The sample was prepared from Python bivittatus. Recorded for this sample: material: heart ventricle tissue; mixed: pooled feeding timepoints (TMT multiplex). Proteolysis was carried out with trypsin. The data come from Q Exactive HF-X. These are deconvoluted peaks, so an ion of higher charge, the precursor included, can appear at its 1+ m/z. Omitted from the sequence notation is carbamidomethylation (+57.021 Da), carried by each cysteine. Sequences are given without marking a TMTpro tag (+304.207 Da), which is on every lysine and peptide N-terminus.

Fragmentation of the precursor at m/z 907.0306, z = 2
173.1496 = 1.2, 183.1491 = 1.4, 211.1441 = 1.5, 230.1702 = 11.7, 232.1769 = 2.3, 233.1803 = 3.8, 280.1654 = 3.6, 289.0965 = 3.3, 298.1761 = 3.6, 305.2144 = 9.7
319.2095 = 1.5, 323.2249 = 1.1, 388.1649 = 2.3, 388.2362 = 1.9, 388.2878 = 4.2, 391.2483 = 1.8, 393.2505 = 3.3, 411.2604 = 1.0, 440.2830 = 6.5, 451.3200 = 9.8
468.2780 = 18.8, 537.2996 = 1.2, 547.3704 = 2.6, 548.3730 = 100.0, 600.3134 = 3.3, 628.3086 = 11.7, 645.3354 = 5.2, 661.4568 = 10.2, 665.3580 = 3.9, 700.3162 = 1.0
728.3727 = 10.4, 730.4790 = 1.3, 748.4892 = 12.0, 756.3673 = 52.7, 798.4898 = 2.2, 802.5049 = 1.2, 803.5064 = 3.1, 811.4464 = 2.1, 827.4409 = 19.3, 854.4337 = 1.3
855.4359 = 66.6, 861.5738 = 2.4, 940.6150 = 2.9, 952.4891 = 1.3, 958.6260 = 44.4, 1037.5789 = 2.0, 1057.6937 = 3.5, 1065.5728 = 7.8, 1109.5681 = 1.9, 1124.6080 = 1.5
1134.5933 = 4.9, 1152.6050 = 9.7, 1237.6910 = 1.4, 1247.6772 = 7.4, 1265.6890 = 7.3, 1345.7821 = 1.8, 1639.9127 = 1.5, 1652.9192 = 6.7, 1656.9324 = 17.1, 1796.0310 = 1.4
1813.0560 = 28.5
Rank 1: YCQVPLSLPK
Conf.: secure, 99%
Modifications: only the fixed ones
Chemical formula: C71[13C]14H139N15[15N]4O21S
Monoisotopic mass: 1812.0465 Da
Error: +0.1 ppm
Matched intensity: 85%
Cleavages seen: 9 of 9
Ions assigned: {"y(2)": 548.3730, "b(4)": 855.4359, "b(3)": 756.3673, "y(6)": 958.6260, "precursor": 1813.0560, "a(4)": 827.4409, "b(1)": 468.2780, "y(4)": 748.4892, "b(2)": 628.3086, "a(3)": 728.3727, "y(3)": 661.4568, "y(1)": 451.3200, "whole tag": 305.2144, "b(7)": 1152.6050, "b(6)": 1065.5728, "b(8)-H2O": 1247.6772, "b(8)": 1265.6890, "a(1)": 440.2830, "b(7)-H2O": 1134.5933, "internal PLS": 298.1761, "internal PLS-H2O": 280.1654, "y(7)": 1057.6937, "a(2)": 600.3134, "internal CQ": 289.0965, "y(6)-H2O": 940.6150, "y(5)": 861.5738, "internal CQV": 388.1649, "a(6)": 1037.5789, "y(9)": 1345.7821, "internal PL": 211.1441, "a(7)": 1124.6080, "a(8)": 1237.6910, "internal PL-CO": 183.1491, "b(5)": 952.4891, "y(4)-H2O": 730.4790, "internal PLSL": 411.2604}